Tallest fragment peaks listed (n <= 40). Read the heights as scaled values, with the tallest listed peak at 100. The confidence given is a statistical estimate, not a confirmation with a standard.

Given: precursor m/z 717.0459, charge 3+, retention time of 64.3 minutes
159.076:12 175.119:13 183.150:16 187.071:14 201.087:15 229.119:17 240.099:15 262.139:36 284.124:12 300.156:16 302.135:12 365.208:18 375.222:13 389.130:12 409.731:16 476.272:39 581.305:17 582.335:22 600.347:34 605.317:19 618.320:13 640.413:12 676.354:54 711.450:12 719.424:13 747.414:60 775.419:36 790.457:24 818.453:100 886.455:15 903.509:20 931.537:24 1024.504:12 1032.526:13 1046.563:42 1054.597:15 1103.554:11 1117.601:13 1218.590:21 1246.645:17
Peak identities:
y2: 262.14
y3: 375.22
y4: 476.27
y5: 605.32
y6: 676.35
y7: 775.42
y9: 1032.53
y10: 1103.55
y11: 1218.59
b6: 600.35
b7: 747.41
b8: 818.45
b8 2+: 409.73
b9: 931.54
b10: 1046.56
b11: 1117.60
b12: 1246.65
y8-NH3: 886.46
b6-H2O: 582.34
b7-H2O 2+: 365.21
a7: 719.42
a8: 790.46
internal GT: 159.08
internal DA: 187.07
internal AE: 201.09
internal ID: 229.12
internal AET-H2O: 284.12
internal AID: 300.16
internal AET: 302.14
Peptide call: RTLAGTFAIDAEQVAETIDK (secure)
Modified residues: none
Formula: C93H153N25O33
Monoisotopic mass: 2148.1063 Da
Explained intensity: 82%
Precursor neutral mass: 2148.116 Da
Residues whose order the peaks leave open: R1-T6, D19-K20

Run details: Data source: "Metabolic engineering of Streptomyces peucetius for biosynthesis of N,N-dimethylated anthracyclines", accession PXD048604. Sample: Streptomyces peucetius subsp. caesius. Peptides were generated by digestion with trypsin. The instrument in this experiment was Q Exactive HF; ions were fragmented by HCD.